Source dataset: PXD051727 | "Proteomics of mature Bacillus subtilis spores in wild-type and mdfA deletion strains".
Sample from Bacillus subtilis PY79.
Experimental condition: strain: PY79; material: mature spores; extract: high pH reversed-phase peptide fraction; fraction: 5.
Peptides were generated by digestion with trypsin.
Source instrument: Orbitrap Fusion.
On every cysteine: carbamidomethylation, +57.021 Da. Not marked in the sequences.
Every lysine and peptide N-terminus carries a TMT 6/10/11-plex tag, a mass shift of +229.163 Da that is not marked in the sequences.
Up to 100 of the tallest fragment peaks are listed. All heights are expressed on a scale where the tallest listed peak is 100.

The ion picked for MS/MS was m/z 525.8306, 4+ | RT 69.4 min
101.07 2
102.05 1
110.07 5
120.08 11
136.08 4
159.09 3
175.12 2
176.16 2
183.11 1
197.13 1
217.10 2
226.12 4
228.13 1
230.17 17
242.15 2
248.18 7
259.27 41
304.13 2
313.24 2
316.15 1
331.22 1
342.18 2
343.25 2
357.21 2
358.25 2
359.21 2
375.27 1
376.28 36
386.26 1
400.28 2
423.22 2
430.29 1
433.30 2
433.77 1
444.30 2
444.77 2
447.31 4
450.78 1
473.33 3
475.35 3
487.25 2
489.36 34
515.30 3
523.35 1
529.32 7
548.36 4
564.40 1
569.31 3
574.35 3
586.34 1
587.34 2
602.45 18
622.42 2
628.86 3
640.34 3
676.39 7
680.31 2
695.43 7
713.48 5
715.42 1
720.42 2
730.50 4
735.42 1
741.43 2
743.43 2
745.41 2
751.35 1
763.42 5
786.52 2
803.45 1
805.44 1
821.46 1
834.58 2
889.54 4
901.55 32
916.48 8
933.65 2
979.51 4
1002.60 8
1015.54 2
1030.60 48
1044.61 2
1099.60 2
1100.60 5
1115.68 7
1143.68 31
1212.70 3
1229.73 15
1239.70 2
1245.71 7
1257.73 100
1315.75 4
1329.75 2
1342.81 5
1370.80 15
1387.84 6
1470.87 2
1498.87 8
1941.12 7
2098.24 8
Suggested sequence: QKADELNLQILK
Posterior probability: 99%
Alternatives: none
PTMs: only the fixed ones
Calculated monoisotopic mass: 2099.2923 Da
Share of listed intensity explained: 60%
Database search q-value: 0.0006
Protein's organism: Bacillus subtilis
Order taken from the database: Q1-K2
Peak identities: [(101.07, "immonium Q"), (102.05, "immonium E"), (228.13, "internal LN"), (230.17, "cleaved tag"), (242.15, "internal LQ"), (358.25, "b2^2"), (376.28, "y1"), (489.36, "y2"), (602.45, "y3"), (713.48, "y4-17"), (730.50, "y4"), (741.43, "b9-17^2"), (786.52, "b3"), (901.55, "b4"), (1002.60, "a5"), (1030.60, "b5"), (1115.68, "a6"), (1143.68, "b6"), (1229.73, "a7"), (1257.73, "b7"), (1342.81, "a8"), (1370.80, "b8"), (1470.87, "a9"), (1498.87, "b9")]
Likely also present: YDGDAWDIVTKK (4+, m/z 525.30): b4 680.31, b5 751.35, y3 834.58, y4 933.65